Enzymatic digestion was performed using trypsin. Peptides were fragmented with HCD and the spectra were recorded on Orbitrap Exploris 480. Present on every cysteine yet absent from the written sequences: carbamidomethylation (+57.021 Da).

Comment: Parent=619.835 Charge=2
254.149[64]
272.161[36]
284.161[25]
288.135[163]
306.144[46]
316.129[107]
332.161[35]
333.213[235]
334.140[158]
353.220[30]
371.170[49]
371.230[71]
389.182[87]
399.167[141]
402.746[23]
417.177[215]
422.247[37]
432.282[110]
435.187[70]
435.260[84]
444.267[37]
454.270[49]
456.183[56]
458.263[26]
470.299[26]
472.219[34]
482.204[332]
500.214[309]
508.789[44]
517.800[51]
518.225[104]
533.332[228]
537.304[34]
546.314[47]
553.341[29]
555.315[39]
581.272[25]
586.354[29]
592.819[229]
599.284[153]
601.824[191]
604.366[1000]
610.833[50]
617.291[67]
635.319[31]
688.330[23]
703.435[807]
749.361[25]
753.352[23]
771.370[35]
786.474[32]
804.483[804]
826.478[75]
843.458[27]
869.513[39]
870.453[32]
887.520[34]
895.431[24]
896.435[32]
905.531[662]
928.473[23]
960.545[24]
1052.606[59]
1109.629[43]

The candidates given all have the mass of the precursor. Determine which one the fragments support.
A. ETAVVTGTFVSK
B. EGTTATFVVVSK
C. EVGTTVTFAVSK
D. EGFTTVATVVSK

Option D: EGFTTVATVVSK.

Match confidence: very high
Peak identities: internal TVA-H2O 254.149, internal TVA 272.161, a_3 306.144, b_3-H2O 316.129, y_3 333.213, b_3 334.140, internal VATV 371.230, y_8²⁺ 402.746, b_4-H2O 417.177, y_4 432.282, b_4 435.187, y_9-H2O²⁺ 444.267, y_10-H2O²⁺ 517.800, b_5-H2O 518.225, y_5 533.332, y_11-H2O²⁺ 546.314, y_11²⁺ 555.315, y_6-H2O 586.354, y_6 604.366, precursor-H2O²⁺ 610.833, b_6-H2O 617.291, b_7-H2O 688.330, y_7 703.435, y_8-H2O 786.474, y_8 804.483, y_9-H2O 887.520, y_9 905.531, y_10 1052.606, y_11 1109.629